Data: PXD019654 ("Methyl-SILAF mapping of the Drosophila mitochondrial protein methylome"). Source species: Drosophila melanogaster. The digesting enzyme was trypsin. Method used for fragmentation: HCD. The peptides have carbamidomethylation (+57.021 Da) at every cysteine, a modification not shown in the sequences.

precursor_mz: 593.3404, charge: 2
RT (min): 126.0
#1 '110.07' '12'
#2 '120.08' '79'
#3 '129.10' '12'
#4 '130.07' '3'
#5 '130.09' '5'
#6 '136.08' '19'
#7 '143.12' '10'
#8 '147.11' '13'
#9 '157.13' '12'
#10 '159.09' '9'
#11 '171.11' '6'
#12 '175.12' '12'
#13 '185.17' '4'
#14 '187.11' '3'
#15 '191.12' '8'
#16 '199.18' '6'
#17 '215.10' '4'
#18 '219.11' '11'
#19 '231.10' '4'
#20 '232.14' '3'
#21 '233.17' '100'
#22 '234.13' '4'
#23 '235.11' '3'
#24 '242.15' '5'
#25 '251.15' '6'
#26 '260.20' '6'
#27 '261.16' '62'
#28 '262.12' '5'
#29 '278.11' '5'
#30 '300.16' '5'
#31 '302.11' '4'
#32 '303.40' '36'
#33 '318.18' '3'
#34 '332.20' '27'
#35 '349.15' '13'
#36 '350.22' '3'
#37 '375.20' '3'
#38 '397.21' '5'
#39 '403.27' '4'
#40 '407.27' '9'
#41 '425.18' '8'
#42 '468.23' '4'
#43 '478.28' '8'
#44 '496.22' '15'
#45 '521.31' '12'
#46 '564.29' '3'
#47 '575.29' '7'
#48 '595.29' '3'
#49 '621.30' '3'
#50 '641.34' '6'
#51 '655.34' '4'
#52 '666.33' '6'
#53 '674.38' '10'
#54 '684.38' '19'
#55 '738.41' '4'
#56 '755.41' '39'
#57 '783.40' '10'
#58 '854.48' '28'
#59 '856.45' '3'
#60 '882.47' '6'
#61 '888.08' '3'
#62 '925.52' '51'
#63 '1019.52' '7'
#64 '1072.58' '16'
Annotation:
y1	147.11
y2	260.20
y3	407.27
y4	521.31
y5	684.38
y6	755.41
y7	854.48
y8	925.52
y9	1072.58
b2	261.16
b3	332.20
y1-H2O	129.10
y1-NH3	130.09
a2	233.17
internal-AV-CO	143.12
internal-AV	171.11
internal-FA-CO	191.12
internal-FA	219.11
internal-NF-CO	234.13
internal-AY	235.11
internal-AVA	242.15
internal-NF	262.12
internal-YN	278.11
internal-FAV	318.18
internal-AYN	349.15
internal-NFI	375.20
internal-YNF	425.18
internal-AYNF	496.22
immonium F	120.08
immonium Y	136.08
Possible peptides:
1. IFAVAYNFIK (prob. 99%)
Intensity explained: 73% | Bonds covered: 9 of 9 | Observed mass: 1184.666 Da